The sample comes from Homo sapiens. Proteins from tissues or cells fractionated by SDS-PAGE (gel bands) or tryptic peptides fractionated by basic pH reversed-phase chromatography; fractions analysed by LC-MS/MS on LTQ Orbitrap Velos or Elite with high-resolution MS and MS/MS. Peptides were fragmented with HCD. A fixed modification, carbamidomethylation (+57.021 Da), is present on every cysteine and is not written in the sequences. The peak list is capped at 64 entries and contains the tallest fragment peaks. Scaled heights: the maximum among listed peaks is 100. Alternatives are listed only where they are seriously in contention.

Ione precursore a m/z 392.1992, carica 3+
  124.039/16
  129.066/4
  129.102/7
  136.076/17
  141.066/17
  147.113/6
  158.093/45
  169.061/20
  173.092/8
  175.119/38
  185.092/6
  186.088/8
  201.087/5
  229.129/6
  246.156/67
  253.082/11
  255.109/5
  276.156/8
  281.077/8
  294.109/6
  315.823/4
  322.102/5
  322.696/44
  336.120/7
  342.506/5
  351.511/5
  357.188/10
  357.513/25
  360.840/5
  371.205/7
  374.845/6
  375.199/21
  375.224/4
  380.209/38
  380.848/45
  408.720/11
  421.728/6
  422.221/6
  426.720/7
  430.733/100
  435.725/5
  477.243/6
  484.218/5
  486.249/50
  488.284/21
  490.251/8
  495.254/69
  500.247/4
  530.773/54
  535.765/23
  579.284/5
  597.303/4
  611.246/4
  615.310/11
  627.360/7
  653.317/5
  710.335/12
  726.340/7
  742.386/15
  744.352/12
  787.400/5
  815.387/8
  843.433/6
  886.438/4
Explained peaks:
y(1)+	175.12
y(2)+	246.16
y(3)+	375.20
y(4)+	488.28
y(5)++	322.70
y(6)++	380.21
y(7)++	430.73
y(8)++	495.25
y(9)++	530.77
b(2)+	186.09
y(2)-NH3+	229.13
y(3)-H2O+	357.19
y(5)-NH3+	627.36
y(6)-NH3+	742.39
y(6)-H2O++	371.21
y(7)-NH3+	843.43
y(7)-H2O++	421.73
y(7)-NH3++	422.22
y(8)-H2O++	486.25
b(2)-NH3+	169.06
a(2)+	158.09
internal-AE-CO	173.09
internal-AE	201.09
Call: NAETDRLEAR [99%]
Calculated mass: 1173.5738 Da | Matched intensity: 64% | Cleavages seen: 9 of 9 | From protein: Beta-adrenergic receptor kinase 1 (GRK2, P25098) | Location: 530-539 | Organism: Homo sapiens